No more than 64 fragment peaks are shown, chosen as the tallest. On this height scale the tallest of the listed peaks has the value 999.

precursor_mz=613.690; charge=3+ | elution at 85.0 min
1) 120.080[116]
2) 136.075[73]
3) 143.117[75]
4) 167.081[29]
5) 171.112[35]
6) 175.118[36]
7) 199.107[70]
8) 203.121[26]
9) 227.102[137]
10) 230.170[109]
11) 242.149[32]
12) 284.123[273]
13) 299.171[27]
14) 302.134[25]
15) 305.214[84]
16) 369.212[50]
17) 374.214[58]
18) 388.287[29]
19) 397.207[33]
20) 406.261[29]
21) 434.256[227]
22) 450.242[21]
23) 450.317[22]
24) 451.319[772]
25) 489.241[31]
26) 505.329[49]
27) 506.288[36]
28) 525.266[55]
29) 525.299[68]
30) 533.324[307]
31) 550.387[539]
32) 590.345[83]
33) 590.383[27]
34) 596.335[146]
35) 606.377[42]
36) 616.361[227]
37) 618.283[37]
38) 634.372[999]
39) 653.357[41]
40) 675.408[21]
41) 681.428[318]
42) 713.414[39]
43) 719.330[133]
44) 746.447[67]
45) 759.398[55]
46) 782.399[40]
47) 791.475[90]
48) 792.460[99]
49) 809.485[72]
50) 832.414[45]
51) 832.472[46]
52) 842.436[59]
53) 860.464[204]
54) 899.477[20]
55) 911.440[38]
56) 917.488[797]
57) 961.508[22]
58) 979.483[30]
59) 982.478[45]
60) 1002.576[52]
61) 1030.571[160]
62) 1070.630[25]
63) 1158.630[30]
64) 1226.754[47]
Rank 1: [TMTpro]-EVTPEGLQMVK[TMTpro] - 99%
Matched intensity: 78% | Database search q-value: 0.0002 | From protein: Bifunctional phosphoribosylaminoimidazole carboxylase/phosphoribosylaminoimidazole succinocarboxamide synthetase (Paics, Q9DCL9) | Protein's organism: Mus musculus
What each peak is: internal GL-CO (143.117); internal GL (171.112); internal TP (199.107); internal PE (227.102); internal LQ (242.149); internal PEG (284.123); internal GLQ (299.171); intact tag (305.214); internal PEGL (397.207); a1 (406.261); b1 (434.256); y1 (451.319); a2 (505.329); internal PEGLQ (525.266); b2 (533.324); y2 (550.387); a3 (606.377); b3-H2O (616.361); b3 (634.372); y3 (681.428); b4-H2O (713.414); y4-H2O (791.475); y4-NH3 (792.460); y4 (809.485); a5 (832.472); b5 (860.464); b6-H2O (899.477); b6 (917.488); a7 (1002.576); b7 (1030.571); b8 (1158.630)

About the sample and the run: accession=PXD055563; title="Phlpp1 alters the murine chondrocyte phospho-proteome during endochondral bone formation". Species: Mus musculus. For digestion, trypsin was used. The measurements were made on Orbitrap Fusion Lumos.